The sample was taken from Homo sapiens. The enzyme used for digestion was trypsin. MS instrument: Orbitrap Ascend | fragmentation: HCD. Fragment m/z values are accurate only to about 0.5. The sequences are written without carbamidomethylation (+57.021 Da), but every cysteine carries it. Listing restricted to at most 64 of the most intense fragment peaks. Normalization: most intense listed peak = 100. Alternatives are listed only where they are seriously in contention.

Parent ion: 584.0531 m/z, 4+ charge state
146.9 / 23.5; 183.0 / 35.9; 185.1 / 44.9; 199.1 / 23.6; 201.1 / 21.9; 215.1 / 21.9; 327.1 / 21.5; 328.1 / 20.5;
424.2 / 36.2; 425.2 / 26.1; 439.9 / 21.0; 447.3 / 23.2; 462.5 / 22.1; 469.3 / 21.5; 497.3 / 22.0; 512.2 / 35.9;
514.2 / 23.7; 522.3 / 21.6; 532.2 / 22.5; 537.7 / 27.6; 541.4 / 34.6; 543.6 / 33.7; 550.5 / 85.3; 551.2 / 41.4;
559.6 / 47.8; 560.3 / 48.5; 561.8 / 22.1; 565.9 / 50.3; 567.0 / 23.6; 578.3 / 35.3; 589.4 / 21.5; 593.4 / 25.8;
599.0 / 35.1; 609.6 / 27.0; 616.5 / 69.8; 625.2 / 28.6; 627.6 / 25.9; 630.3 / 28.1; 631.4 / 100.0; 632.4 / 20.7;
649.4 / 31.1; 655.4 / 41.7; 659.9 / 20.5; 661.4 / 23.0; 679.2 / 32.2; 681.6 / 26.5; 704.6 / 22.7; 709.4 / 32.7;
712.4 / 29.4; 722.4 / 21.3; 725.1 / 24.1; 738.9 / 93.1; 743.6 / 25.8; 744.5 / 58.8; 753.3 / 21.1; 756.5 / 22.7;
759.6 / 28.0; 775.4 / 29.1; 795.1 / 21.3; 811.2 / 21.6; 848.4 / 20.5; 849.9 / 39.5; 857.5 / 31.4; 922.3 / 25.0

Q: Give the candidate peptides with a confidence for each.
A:
1) TSGHDHPDVATMLNILALVYR(+10): very high, 99%

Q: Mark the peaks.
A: 185.1 [y1+], 447.3 [y3+], 560.3 [y4+], 631.4 [y5+], 744.5 [y6+], 857.5 [y7+], 849.9 [y15++], 424.2 [b8++], 559.6 [b11++], 625.2 [b12++], 738.9 [b14++], 616.5 [b12-H2O++], 632.4 [y5+ isotope]

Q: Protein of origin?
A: Kinesin light chain 1 (KLC1, Q07866), residues 246 to 266; the same sequence is also encoded elsewhere (other genes: 1).

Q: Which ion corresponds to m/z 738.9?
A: The signal at m/z 738.9 corresponds to b14++, namely the first 14 residues (TSGHDHPDVATMLN), charge 2+.